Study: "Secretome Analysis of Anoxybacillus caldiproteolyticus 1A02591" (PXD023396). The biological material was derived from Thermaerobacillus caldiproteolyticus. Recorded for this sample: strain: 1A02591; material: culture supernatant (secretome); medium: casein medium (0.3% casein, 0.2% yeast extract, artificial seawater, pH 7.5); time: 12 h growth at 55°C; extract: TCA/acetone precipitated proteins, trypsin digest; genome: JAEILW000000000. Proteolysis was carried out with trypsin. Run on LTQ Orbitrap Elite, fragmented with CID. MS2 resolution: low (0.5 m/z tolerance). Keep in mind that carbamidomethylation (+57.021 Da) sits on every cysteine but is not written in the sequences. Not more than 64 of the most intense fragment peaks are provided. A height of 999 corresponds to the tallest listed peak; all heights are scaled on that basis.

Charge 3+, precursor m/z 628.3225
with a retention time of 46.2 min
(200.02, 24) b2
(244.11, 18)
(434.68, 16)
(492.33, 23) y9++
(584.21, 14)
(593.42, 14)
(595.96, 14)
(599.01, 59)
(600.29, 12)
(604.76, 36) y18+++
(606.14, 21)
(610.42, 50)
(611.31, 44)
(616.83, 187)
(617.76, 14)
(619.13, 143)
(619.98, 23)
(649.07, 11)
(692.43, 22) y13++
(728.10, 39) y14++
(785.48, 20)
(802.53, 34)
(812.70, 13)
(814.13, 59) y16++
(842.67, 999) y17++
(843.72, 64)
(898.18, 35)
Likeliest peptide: AQGGDASVVDDPSKLPQAK
Confidence: secure
Mods: none; Formula: C79H131N23O30; Theoretical neutral mass: 1881.9432 Da; Precursor error: +1.3 ppm; Bond coverage: 6 of 18; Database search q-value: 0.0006; Source protein: Pyrimidine-nucleoside phosphorylase (HNR31_000076, A0A7W0BYR0); Residues: 315-333; Species: Thermaerobacillus caldiproteolyticus; Neutral mass: 1881.946 Da; Stretches of unproven order: G4-D5, S7-D10, D11-K19